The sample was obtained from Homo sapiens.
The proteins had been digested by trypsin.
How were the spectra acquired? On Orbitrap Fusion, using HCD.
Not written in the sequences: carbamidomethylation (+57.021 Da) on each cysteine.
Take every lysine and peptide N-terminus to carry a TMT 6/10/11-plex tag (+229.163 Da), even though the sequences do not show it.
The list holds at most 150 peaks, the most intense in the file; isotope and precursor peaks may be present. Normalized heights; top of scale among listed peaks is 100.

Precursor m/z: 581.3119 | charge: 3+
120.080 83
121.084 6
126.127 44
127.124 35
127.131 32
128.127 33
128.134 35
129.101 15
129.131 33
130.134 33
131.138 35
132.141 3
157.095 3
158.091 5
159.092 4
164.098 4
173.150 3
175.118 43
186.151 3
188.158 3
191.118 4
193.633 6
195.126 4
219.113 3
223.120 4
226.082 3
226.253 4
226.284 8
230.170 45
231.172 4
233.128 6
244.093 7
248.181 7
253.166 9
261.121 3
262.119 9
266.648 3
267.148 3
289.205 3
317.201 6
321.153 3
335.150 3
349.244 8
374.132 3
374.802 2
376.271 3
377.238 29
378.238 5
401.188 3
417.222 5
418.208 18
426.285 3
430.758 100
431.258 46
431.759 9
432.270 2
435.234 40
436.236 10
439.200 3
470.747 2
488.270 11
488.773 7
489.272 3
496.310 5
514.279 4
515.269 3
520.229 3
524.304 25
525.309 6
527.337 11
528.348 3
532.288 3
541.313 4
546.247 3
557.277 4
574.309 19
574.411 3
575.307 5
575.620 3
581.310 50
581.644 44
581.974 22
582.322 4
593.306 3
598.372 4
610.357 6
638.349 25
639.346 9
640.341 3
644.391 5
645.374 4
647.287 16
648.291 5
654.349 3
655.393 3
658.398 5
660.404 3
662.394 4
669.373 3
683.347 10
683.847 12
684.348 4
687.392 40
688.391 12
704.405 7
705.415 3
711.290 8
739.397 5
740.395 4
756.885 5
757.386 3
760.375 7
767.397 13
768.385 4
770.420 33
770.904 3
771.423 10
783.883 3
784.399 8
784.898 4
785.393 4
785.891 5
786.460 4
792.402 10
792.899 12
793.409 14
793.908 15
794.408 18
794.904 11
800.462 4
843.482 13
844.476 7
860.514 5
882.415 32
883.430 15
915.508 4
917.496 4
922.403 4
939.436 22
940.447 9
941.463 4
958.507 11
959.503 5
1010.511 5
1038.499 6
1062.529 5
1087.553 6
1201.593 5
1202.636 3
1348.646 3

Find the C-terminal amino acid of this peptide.
Arginine, i.e. R.

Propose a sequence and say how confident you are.
#1 FFNEDGVIRPYR [0.99]

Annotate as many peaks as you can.
mz,ion
175.118,y1
435.234,y3
860.514,y7
430.758,y7 2+
488.270,y8 2+
683.347,y11 2+
377.238,b1
524.304,b2
638.349,b3
767.397,b4
882.415,b5
939.436,b6
1038.499,b7
654.349,b9 2+
784.399,b11 2+
158.091,y1-NH3
321.153,y2-NH3
417.222,y3-H2O
418.208,y3-NH3
574.309,y4-NH3
687.392,y5-NH3
786.460,y6-NH3
843.482,y7-NH3
958.507,y8-NH3
1087.553,y9-NH3
1201.593,y10-NH3
1348.646,y11-NH3
922.403,b6-NH3
349.244,a1
496.310,a2
610.357,a3
739.397,a4
1010.511,a7
581.310,precursor 3+
129.101,internal GV-CO
157.095,internal GV
226.082,internal NE-H2O
233.128,internal PY-CO
244.093,internal NE
261.121,internal PY
262.119,internal FN
120.080,Imm-F
230.170,intact tag
126.127,tag reporter
127.124,tag reporter
127.131,tag reporter
128.127,tag reporter
128.134,tag reporter
129.131,tag reporter
130.134,tag reporter
131.138,tag reporter
121.084,Imm-F isotope
132.141,tag reporter isotope
231.172,intact tag isotope
378.238,b1 isotope
431.258,y7 2+ isotope
431.759,y7 2+ 2nd isotope
436.236,y3 isotope
488.773,y8 2+ isotope
489.272,y8 2+ 2nd isotope
525.309,b2 isotope
581.644,precursor 3+ isotope
581.974,precursor 3+ 2nd isotope
683.847,y11 2+ isotope
684.348,y11 2+ 2nd isotope
688.391,y5-NH3 isotope
740.395,a4 isotope
784.898,b11 2+ isotope
940.447,b6 isotope
959.503,y8-NH3 isotope